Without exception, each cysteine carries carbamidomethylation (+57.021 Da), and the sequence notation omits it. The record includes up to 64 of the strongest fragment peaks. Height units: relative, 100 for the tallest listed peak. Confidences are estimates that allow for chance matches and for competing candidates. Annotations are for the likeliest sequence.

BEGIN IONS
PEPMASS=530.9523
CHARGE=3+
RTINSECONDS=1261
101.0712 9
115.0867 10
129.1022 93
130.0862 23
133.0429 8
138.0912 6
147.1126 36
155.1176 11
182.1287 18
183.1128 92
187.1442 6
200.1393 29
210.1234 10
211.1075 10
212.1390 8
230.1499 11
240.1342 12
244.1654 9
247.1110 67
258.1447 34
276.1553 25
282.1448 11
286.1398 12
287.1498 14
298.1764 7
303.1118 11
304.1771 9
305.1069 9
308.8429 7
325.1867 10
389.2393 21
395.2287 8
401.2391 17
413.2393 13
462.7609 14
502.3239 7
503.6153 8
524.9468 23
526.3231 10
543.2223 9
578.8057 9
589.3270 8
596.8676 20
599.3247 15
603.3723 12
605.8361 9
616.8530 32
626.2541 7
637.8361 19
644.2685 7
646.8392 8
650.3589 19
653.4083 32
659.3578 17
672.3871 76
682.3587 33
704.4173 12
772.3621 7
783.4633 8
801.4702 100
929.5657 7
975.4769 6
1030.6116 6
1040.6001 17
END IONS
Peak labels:
801.4702: y7
129.1022: y1-H2O
147.1126: y1
258.1447: y2-H2O
682.3587: y12++
200.1393: a2
276.1553: y2
524.9468: p-H2O+++
130.0862: y1-NH3
389.2393: y3
637.8361: y11-H2O++
650.3589: y12-CH4SO++
401.2391: y7++
413.2393: PTTI internal
603.3723: y5
286.1398: VAS(+27.99) internal
704.4173: y6
282.1448: b3-NH3
211.1075: b2-NH3
526.3231: PTTII internal
210.1234: b2-H2O
101.0712: a1
543.2223: b5-H2O
589.3270: y10++
646.8392: y11++
783.4633: y7-H2O
644.2685: b6-H2O
502.3239: y4
772.3621: b7-H2O
929.5657: y8
1030.6116: y9
Interpretation: QVAS(+27.99)M(+15.99)TKPTTIIEK (fairly confident, 90%)
PTMs: formylation on S4 and oxidation on M5 | Chemical formula: C68H119N17O24S | Precursor error: +1.0 ppm | Share of listed intensity explained: 52% | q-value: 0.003 | Protein: Fatty acid-binding protein, heart (FABP3, P05413) | Protein positions: 32-45 | Organism: Homo sapiens | Observed mass: 1589.835 Da | Order taken from the database: Q1-V2

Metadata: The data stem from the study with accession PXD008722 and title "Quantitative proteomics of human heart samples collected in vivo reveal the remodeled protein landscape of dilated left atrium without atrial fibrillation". organism=Homo sapiens. Proteins were proteolysed with trypsin. Peptides were fragmented with HCD and the spectra were recorded on Q Exactive.